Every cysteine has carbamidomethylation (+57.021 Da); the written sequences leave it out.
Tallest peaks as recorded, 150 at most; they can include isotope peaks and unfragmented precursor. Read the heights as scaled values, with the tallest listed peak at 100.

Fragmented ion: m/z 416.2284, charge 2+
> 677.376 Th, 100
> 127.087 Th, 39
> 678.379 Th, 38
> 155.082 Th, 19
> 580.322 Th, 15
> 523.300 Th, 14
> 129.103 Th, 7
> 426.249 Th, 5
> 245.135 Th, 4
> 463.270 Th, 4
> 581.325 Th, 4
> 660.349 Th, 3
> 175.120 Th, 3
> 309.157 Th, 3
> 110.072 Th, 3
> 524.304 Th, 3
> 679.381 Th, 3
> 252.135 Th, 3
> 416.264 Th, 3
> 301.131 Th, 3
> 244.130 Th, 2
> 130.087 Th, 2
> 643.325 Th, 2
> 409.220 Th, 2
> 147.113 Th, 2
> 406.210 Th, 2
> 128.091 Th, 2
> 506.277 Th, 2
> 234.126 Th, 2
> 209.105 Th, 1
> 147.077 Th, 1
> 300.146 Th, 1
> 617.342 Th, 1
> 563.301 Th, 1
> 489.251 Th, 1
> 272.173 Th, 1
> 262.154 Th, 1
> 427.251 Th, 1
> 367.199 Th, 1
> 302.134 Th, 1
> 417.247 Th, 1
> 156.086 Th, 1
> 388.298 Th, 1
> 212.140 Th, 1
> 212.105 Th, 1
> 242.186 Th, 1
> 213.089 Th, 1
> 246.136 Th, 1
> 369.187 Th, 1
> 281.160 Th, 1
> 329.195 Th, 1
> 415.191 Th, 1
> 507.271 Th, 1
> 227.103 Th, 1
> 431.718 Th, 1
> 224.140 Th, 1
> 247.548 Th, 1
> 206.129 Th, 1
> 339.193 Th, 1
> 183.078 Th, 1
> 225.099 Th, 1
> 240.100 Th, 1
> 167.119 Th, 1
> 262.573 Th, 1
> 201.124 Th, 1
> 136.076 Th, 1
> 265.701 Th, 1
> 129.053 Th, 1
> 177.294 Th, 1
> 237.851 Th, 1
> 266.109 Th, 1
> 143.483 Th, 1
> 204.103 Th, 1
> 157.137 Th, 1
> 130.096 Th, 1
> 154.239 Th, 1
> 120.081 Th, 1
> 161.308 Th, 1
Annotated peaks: 175.12 -> y(1) +R, 272.17 -> y(2) +P, 329.20 -> y(3) +G, 426.25 -> y(4) +P, 523.30 -> y(5) +P, 262.15 -> y(5)²⁺, 580.32 -> y(6) +G, 677.38 -> y(7) +P, 339.19 -> y(7)²⁺, 155.08 -> b(2) +GP, 252.14 -> b(3) +P, 309.16 -> b(4) +G, 406.21 -> b(5) +P, 409.22 -> y(4)-NH3, 506.28 -> y(5)-NH3, 563.30 -> y(6)-NH3, 660.35 -> y(7)-NH3, 234.13 -> b(3)-H2O, 127.09 -> a(2), 224.14 -> a(3), 281.16 -> a(4), 128.09 -> a(2) isotope, 156.09 -> b(2) isotope, 427.25 -> y(4) isotope, 524.30 -> y(5) isotope, 581.33 -> y(6) isotope, 678.38 -> y(7) isotope, 679.38 -> y(7) 2nd isotope
ID: GPPGPPGPR, 99%
Error: +2.8 ppm | Explained intensity: 82% | Cleavages seen: 7 of 8 | Observed mass: 830.442 Da | Residues whose order the peaks leave open: G1-P2

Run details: Organism: Homo sapiens. Which fragmentation method? HCD.